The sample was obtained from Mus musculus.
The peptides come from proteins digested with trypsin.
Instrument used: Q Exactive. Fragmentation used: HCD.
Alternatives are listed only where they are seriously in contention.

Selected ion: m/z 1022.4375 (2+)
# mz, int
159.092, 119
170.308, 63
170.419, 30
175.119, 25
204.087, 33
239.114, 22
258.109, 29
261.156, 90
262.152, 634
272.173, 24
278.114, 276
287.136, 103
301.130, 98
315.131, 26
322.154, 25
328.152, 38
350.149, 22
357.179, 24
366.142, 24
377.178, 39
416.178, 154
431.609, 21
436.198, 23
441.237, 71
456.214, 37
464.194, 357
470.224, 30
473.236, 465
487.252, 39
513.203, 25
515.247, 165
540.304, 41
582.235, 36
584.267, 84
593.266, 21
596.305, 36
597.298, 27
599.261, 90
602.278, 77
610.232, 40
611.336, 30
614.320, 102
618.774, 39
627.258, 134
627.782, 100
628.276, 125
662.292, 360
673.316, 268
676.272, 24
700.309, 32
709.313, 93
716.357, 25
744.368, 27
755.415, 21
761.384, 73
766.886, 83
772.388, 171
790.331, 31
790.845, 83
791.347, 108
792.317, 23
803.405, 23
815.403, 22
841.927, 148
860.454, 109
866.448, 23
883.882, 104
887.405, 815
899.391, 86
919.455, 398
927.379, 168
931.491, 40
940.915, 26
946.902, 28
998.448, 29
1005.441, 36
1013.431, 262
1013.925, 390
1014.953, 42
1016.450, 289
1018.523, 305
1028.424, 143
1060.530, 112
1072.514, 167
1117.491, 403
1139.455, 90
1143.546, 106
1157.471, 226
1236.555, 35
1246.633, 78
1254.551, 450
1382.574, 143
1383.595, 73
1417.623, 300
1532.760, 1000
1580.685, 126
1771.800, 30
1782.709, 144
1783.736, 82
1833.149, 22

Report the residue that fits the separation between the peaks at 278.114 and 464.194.
Gap: 186.080 | Match: tryptophan (W) | Residue mass: 186.079

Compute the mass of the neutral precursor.
The expression (m/z − 1.00728) × 2 evaluates to 2042.860 Da.

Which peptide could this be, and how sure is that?
* YNWYYHTEPQPGMDSR (prob. 0.99)

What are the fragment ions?
y8	887.405
y2	262.152
y11	1254.551
y10	1117.491
precursor-NH3++	1013.925
y6	662.292
b3	464.194
y12	1417.623
y9	1016.450
b2	278.114
precursor-H2O++	1013.431
b8	1157.471
b6	927.379
b14	1782.709
b10	1382.574
b7	1028.424
b4	627.258
y13	1580.685
Imm-W	159.092
y13++ 13C	791.347
y14++	883.882
y11++	627.782
int NW	301.130
y12++	709.313
b8-H2O	1139.455
a4	599.261
a6	899.391
y13++	790.845
b4-NH3	610.232
y11-H2O++	618.774
y3	377.178
int TEP	328.152
y11-H2O	1236.555
y12-H2O++	700.309
y9-H2O	998.448
y15++	940.915
y1	175.119
int WY-CO	322.154
a3	436.198
int WY	350.149
int HT	239.114

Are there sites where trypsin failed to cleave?
No missed sites.

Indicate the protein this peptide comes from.
Choline dehydrogenase, mitochondrial (Chdh, Q8BJ64), residues 105 to 120.